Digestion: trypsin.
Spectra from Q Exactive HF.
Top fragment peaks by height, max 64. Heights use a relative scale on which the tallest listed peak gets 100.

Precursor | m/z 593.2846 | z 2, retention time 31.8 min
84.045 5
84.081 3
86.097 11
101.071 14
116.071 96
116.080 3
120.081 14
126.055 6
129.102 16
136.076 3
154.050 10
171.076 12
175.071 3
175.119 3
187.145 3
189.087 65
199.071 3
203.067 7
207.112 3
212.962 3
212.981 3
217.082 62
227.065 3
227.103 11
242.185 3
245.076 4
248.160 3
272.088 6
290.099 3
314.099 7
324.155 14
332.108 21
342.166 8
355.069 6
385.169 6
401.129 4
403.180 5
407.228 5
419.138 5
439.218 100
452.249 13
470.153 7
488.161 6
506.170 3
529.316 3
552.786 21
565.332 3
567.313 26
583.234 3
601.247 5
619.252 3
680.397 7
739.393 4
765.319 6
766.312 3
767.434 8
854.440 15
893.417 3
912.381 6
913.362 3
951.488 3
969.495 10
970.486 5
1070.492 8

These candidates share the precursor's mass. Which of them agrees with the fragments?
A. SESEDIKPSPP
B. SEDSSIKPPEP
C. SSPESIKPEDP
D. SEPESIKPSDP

B, peptide SEDSSIKPPEP.

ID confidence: 99%
Peak assignments:
  439.218 y4
  116.071 y1
  189.087 a2
  217.082 b2
  567.313 y5
  332.108 b3
  324.155 y3-H2O
  452.249 int(KPPE)
  86.097 immonium L/I
  227.103 y2-H2O
  969.495 y9
  767.434 y7
  1070.492 b10
  342.166 y3
  680.397 y6
  203.067 int(DS)
  314.099 b3-H2O
  272.088 int(DSS-H2O)
  488.161 b5-H2O
  601.247 b6-H2O
  419.138 b4
  84.045 immonium E-H2O
  403.180 int(DSSI)
  245.076 int(ED)
  401.129 b4-H2O
  506.170 b5
  951.488 y9-H2O
  175.071 int(SS)
  84.081 immonium K-NH3
  199.071 b2-H2O
  290.099 int(DSS)
  227.065 int(ED-H2O)
  242.185 int(IK)
  619.252 b6